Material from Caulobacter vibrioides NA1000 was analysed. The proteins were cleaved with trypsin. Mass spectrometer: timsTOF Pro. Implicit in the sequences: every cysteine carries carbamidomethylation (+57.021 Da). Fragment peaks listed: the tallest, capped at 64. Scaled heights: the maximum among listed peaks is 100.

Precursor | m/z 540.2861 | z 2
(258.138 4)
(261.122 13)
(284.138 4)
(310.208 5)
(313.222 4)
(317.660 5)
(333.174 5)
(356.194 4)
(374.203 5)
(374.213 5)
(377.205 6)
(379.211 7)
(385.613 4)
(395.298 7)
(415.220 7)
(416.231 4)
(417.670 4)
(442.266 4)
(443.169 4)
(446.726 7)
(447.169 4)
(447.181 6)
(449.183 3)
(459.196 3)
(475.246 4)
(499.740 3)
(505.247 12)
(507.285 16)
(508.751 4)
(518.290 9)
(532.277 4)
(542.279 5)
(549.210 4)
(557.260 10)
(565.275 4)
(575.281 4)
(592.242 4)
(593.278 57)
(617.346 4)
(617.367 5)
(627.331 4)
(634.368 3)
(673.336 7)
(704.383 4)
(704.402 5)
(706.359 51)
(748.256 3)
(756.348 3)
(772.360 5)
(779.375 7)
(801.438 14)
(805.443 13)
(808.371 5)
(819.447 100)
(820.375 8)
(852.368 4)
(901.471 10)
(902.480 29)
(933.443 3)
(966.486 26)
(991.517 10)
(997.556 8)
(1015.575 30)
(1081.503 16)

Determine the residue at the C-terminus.
Lysine, i.e. K.

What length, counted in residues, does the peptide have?
A total of 9 residues.

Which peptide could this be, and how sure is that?
LM(+15.99)LLSETEK
ID confidence: near certain
Other contenders: none

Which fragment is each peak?
819.447 is y7+, 593.278 is y5+, 706.359 is y6+, 902.480 is y8-CH4SO+, 966.486 is y8+, 801.438 is y7-H2O+, 261.122 is b2+, 377.205 is y3+, 374.213 is b3+, 356.194 is b3-H2O+, 933.443 is b8+

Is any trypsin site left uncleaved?
Count: 0.

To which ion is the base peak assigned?
At m/z 819.447: y7+, corresponding to the last 7 residues (LLSETEK), charge 1+.

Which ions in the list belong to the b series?
b2, b3 and b8.